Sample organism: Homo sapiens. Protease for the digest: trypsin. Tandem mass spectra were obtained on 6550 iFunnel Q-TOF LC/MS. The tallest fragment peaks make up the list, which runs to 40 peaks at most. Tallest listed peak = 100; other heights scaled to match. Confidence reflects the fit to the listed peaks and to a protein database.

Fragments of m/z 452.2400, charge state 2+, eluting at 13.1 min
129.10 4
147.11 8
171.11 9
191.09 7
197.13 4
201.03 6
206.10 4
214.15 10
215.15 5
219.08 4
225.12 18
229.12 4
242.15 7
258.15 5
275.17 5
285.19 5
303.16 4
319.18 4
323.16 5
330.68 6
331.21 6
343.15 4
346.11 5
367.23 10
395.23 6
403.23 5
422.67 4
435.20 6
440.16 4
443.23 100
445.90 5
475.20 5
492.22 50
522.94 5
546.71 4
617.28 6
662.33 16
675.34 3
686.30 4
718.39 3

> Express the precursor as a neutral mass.
(m/z − 1.00728) × 2 = 902.465 Da.

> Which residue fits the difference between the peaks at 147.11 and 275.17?
The peaks are 128.06 apart, matching glutamine (Q) with residue mass 128.06.

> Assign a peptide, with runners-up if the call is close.
QLGLGC(cam)QK (secure)

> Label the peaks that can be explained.
147.11 y1 +K | 275.17 y2 +Q | 435.20 y3 +C(cam) | 492.22 y4 +G | 303.16 y5++ +L | 662.33 y6 +G | 242.15 b2 +QL | 129.10 y1-H2O | 475.20 y4-NH3 | 323.16 y6-NH3++ | 225.12 b2-NH3 | 395.23 b4-NH3 | 214.15 a2 | 443.23 precursor-H2O++ | 171.11 int LG

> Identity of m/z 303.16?
m/z 303.16 is labelled y5++, which refers to the last 5 residues (LGCQK), charge 2+.

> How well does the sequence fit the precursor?
Theoretical m/z = 452.2395, thus error = +1.2 ppm.

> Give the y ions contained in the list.
y1, y2, y3, y4, y5 and y6.

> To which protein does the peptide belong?
Aminoacylase-1 (ACY1, Q03154), residues 44 to 51.